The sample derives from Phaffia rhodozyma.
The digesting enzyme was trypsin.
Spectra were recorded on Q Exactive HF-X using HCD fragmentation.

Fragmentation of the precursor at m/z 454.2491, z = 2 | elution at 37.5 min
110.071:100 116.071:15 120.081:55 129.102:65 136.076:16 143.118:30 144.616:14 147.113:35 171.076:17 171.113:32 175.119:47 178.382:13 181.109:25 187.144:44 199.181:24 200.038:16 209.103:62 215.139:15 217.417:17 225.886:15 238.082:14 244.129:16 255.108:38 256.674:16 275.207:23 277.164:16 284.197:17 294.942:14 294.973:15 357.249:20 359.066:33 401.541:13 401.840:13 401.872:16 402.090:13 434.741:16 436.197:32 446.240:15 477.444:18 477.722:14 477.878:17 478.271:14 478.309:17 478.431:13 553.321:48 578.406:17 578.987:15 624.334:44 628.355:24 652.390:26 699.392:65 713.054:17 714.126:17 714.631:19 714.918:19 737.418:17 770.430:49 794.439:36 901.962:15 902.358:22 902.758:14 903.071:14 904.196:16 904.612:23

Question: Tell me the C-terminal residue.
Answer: The residue is arginine (R).

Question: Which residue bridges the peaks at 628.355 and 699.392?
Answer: The interval measures 71.037 and matches alanine (A), residue mass 71.037.

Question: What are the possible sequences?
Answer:
1) HAAGLPWR 95%

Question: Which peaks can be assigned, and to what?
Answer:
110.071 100 imm(H)
116.071 15 n/a
120.081 55 n/a
129.102 65 n/a
136.076 16 n/a
143.118 30 n/a
144.616 14 n/a
147.113 35 n/a
171.076 17 n/a
171.113 32 n/a
175.119 47 y1
178.382 13 n/a
181.109 25 a2
187.144 44 n/a
199.181 24 n/a
200.038 16 n/a
209.103 62 b2
215.139 15 n/a
217.417 17 n/a
225.886 15 n/a
238.082 14 n/a
244.129 16 n/a
255.108 38 n/a
256.674 16 n/a
275.207 23 n/a
277.164 16 n/a
284.197 17 n/a
294.942 14 n/a
294.973 15 n/a
357.249 20 n/a
359.066 33 n/a
401.541 13 n/a
401.840 13 n/a
401.872 16 n/a
402.090 13 n/a
434.741 16 n/a
436.197 32 n/a
446.240 15 n/a
477.444 18 n/a
477.722 14 n/a
477.878 17 n/a
478.271 14 n/a
478.309 17 n/a
478.431 13 n/a
553.321 48 y4-H2O
578.406 17 n/a
578.987 15 n/a
624.334 44 n/a
628.355 24 y5
652.390 26 n/a
699.392 65 y6
713.054 17 n/a
714.126 17 n/a
714.631 19 n/a
714.918 19 n/a
737.418 17 n/a
770.430 49 y7
794.439 36 n/a
901.962 15 n/a
902.358 22 n/a
902.758 14 n/a
903.071 14 n/a
904.196 16 n/a
904.612 23 n/a

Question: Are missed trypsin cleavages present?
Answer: No.

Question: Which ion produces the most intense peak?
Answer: For m/z 110.071, the assignment is imm(H): the immonium ion of histidine.

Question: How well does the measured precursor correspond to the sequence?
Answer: Expected m/z 454.2485; deviation +1.4 ppm.

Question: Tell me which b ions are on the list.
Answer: b2.